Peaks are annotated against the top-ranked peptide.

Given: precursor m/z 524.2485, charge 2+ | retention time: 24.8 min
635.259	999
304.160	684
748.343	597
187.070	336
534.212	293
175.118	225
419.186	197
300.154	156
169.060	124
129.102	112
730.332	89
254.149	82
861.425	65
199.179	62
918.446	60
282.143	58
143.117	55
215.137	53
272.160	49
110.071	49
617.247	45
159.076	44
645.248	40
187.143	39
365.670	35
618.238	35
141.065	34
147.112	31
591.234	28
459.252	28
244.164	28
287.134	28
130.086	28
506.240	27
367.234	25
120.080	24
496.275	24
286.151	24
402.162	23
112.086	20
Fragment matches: {"y1": 175.12, "y2": 304.16, "y3": 419.19, "y4": 534.21, "y5": 635.26, "y6": 748.34, "y7": 861.43, "y8": 918.45, "b2": 187.07, "b3": 300.15, "y2-H2O": 286.15, "y2-NH3": 287.13, "y3-NH3": 402.16, "y5-H2O": 617.25, "y5-NH3": 618.24, "y6-H2O": 730.33, "y6-H2O(2+)": 365.67, "b2-H2O": 169.06, "b3-H2O": 282.14, "b5-H2O": 496.28, "a2": 159.08, "a3": 272.16, "internal-LT-CO": 187.14, "internal-LT": 215.14, "imm. R-NH3": 112.09}
Top hit: EGLLTDDER [high, 99%]
Modifications: none | Monoisotopic mass: 1046.4880 Da | Precursor mass error: -5.3 ppm | Bond coverage: 8 of 8 | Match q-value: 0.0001

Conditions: Cleaved with trypsin. Spectra were recorded on Orbitrap Exploris 480 using HCD fragmentation.